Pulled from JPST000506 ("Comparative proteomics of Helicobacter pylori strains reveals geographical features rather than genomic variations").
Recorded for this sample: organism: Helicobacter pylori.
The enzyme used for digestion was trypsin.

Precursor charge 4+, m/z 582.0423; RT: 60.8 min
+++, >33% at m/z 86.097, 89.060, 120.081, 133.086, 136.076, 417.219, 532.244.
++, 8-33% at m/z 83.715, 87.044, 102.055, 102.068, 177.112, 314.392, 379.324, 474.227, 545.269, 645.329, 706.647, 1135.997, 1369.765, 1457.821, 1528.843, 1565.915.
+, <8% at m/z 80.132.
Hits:
#1 (itraq4)-DDVAFQIINDELYLDGNAR, fairly high, 90%
Modifications: an iTRAQ 4-plex tag on the N-terminus | Formula: C99[13C]3H157N26[15N]O35 | Calculated monoisotopic mass: 2324.1406 Da | Precursor error: -0.2 ppm | Order not shown by the fragments: D1-V3, F5-Y13, G16-R19
Ions assigned: 86.097 -> Imm-L/I; 136.076 -> Imm-Y; 120.081 -> Imm-F; 417.219 -> y4; 532.244 -> y5; 545.269 -> b4; 645.329 -> y6; 102.055 -> Imm-E; 474.227 -> b3